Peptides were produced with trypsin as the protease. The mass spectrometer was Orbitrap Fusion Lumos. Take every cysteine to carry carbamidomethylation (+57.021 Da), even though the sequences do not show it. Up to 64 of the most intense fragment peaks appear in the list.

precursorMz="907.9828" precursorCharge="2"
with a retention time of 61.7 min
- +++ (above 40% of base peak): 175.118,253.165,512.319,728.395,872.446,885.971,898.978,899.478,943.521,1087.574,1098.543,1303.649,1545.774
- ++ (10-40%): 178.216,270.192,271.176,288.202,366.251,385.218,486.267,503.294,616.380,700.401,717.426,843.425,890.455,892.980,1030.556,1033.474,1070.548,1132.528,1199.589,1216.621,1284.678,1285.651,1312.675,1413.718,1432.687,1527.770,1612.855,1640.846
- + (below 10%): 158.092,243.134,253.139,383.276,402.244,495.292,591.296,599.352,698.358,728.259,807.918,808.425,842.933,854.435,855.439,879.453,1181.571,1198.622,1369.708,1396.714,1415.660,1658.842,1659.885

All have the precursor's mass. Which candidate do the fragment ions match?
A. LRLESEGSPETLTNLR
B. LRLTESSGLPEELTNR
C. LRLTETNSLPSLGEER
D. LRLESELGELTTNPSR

A, that is, LRLESEGSPETLTNLR. Matches (b and y ions) = 25 for A, 10 for B, 6 for C and 12 for D.

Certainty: high
Peak labels: 158.092 -> y1-NH3, 175.118 -> y1, 243.134 -> int. LE, 253.165 -> b2-NH3, 270.192 -> b2, 271.176 -> y2-NH3, 288.202 -> y2, 366.251 -> b3-NH3, 383.276 -> b3, 385.218 -> y3-NH3, 402.244 -> y3, 486.267 -> y4-NH3, 495.292 -> b4-NH3, 503.294 -> y4, 512.319 -> b4, 591.296 -> b11-H2O²⁺, 599.352 -> b5, 616.380 -> y5, 698.358 -> b13-H2O²⁺, 700.401 -> y6-NH3, 717.426 -> y6, 728.395 -> b6, 842.933 -> y15-NH3²⁺, 854.435 -> b8-H2O, 872.446 -> b8, 898.978 -> parent-H2O²⁺, 899.478 -> parent-NH3²⁺, 943.521 -> y8, 1030.556 -> y9, 1070.548 -> y10-NH3, 1087.574 -> y10, 1098.543 -> b10, 1181.571 -> b11-H2O, 1198.622 -> y11-H2O, 1199.589 -> b11, 1216.621 -> y11, 1284.678 -> a12, 1285.651 -> y12-H2O, 1303.649 -> y12, 1312.675 -> b12, 1396.714 -> b13-NH3, 1413.718 -> b13, 1415.660 -> y13-NH3, 1432.687 -> y13, 1527.770 -> b14, 1545.774 -> y14, 1612.855 -> a15, 1640.846 -> b15